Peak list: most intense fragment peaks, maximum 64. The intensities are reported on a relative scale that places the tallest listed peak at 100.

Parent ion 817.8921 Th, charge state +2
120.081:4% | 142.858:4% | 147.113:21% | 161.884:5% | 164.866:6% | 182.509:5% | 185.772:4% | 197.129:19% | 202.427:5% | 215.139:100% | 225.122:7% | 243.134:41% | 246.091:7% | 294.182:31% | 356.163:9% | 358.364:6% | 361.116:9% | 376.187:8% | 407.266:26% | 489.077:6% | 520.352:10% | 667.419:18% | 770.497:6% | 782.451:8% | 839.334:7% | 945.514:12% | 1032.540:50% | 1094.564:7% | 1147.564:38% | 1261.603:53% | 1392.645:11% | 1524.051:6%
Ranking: {"ELMNDSYDFLLFK": "secure"}
Elemental formula: C76H111N15O23S | Precursor error: -0.1 ppm | Intensity explained: 84% | Backbone bonds with an ion: 11 of 12 | Organism: Trichoplusia ni | Order not shown by the fragments: E1-L2
Assignments:
120.081:4% imm(F) | 142.858:4% none | 147.113:21% y1 | 161.884:5% none | 164.866:6% none | 182.509:5% none | 185.772:4% none | 197.129:19% none | 202.427:5% none | 215.139:100% a2 | 225.122:7% b2-18 | 243.134:41% b2 | 246.091:7% internal MN | 294.182:31% y2 | 356.163:9% b3-18 | 358.364:6% none | 361.116:9% internal MND | 376.187:8% internal DFL | 407.266:26% y3 | 489.077:6% none | 520.352:10% y4 | 667.419:18% y5 | 770.497:6% none | 782.451:8% y6 | 839.334:7% none | 945.514:12% y7 | 1032.540:50% y8 | 1094.564:7% none | 1147.564:38% y9 | 1261.603:53% y10 | 1392.645:11% y11 | 1524.051:6% none

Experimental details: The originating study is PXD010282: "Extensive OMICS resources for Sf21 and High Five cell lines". Species listed for the study: Spodoptera frugiperda and Trichoplusia ni. The sample: strain: High Five; material: cells; extract: tryptic peptides, high pH reversed-phase prefractionated; method: MaxQuant Andromeda peak list, HCD FTMS. Digestion protease: trypsin. Charge deconvolution was applied to those fragments whose charge was readable.